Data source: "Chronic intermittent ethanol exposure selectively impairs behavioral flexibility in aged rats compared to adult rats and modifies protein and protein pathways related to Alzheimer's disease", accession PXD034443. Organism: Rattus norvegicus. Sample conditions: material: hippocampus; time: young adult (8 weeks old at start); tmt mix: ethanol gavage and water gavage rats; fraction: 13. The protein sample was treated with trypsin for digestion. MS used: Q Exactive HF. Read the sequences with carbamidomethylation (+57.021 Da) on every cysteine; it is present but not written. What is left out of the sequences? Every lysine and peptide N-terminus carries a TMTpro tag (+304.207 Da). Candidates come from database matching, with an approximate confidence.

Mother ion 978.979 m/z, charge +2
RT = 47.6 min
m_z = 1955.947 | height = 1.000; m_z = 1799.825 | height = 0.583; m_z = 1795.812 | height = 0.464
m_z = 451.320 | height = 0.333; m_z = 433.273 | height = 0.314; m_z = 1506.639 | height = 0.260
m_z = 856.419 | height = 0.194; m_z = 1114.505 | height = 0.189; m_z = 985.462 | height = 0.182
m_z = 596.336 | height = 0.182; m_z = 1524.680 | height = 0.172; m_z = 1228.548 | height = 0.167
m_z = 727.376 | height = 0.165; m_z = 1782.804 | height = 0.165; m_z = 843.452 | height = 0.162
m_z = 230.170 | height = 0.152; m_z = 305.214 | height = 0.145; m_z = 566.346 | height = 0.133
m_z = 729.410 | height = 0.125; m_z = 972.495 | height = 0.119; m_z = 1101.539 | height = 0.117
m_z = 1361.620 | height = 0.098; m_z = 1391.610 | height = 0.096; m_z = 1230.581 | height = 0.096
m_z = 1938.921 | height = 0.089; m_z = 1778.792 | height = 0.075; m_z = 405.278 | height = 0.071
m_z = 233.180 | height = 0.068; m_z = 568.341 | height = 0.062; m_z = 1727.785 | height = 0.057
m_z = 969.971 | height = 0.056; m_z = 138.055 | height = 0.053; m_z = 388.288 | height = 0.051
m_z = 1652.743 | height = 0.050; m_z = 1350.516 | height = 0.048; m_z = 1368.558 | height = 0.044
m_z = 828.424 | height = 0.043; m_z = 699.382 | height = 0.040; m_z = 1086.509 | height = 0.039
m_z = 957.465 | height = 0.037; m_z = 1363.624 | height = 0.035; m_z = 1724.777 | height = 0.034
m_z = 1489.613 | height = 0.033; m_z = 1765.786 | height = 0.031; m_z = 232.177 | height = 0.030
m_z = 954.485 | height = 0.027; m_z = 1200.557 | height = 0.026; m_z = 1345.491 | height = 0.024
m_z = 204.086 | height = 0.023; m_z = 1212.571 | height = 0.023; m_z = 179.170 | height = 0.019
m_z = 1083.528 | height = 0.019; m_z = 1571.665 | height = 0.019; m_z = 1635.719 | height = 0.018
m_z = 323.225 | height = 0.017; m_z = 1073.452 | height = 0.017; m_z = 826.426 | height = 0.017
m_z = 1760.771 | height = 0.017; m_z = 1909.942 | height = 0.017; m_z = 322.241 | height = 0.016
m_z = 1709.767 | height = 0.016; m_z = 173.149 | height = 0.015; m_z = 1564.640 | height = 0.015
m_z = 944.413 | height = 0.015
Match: QYMEEENYDK, near certain, 99%
Elemental formula: C73[13C]14H131N15[15N]4O29S; Monoisotopic mass: 1955.9432 Da; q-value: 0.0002; Protein match: Mitochondrial import receptor subunit TOM70 (Tomm70, Q75Q39); Protein's organism: Rattus norvegicus
What each peak is: 451.320 is y(1); 433.273 is b(1); 1506.639 is b(9); 856.419 is b(4); 1114.505 is b(6); 985.462 is b(5); 596.336 is b(2); 1524.680 is y(9); 1228.548 is b(7); 727.376 is b(3); 843.452 is y(4); 305.214 is whole tag; 566.346 is y(2); 729.410 is y(3); 972.495 is y(5); 1101.539 is y(6); 1361.620 is y(8); 1391.610 is b(8); 1230.581 is y(7); 405.278 is a(1); 568.341 is a(2); 969.971 is prec-H2O^2; 828.424 is a(4); 699.382 is a(3); 1086.509 is a(6); 957.465 is a(5); 1363.624 is a(8); 1489.613 is b(9)-NH3; 954.485 is y(5)-H2O; 1200.557 is a(7); 1212.571 is y(7)-H2O; 1083.528 is y(6)-H2O; 826.426 is y(4)-NH3